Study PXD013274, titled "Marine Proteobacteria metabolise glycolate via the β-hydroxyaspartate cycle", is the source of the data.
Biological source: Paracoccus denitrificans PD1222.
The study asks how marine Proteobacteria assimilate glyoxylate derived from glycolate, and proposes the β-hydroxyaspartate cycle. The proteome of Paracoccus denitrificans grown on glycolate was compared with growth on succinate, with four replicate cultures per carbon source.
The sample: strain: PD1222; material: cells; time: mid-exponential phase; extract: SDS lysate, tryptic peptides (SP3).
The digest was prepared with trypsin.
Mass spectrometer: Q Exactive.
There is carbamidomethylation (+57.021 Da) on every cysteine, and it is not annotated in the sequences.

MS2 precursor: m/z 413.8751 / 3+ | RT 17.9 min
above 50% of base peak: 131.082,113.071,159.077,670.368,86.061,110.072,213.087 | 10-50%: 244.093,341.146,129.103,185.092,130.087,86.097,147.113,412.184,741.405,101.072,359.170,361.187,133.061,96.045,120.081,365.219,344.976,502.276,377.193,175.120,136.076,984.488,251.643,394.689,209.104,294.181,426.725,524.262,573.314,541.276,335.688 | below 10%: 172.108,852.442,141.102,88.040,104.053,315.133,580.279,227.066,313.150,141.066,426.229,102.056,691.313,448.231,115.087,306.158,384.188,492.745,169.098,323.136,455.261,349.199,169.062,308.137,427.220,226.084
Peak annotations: 147.11 (y1 +K), 294.18 (y2 +F), 365.22 (y3 +A), 502.28 (y4 +H), 251.64 (y4²⁺), 573.31 (y5 +A), 670.37 (y6 +P), 335.69 (y6²⁺), 741.41 (y7 +A), 984.49 (y9 +DQ), 492.75 (y9²⁺), 541.28 (y10²⁺ +P), 361.19 (y10³⁺), 159.08 (b2 +GT), 129.10 (y1-H2O), 130.09 (y1-NH3), 852.44 (y8-NH3), 426.73 (y8-NH3²⁺), 141.07 (b2-H2O), 131.08 (a2), 141.10 (int(AP-CO)), 169.10 (int(AP)), 185.09 (int(PD-CO)), 209.10 (int(AH)), 213.09 (int(PD)), 244.09 (int(DQ)), 306.16 (int(PAH)), 315.13 (int(DQA)), 341.15 (int(PDQ)), 377.19 (int(APAH)), 412.18 (int(PDQA)), 524.26 (int(PAHAF)), 88.04 (immonium D), 101.07 (immonium Q), 110.07 (immonium H), 120.08 (immonium F)
Peptide matches:
1. GTPDQAPAHAFK (99%)
Modified residues: none
Elemental formula: C55H82N16O17
Share of listed intensity explained: 69%
Cleavages seen: 9 of 11
From protein: Uroporphyrinogen decarboxylase (hemE, A1B852)
Location: 157-168
Protein's organism: Paracoccus denitrificans
Neutral mass: 1238.603 Da
Order taken from the database: G1-T2, D4-Q5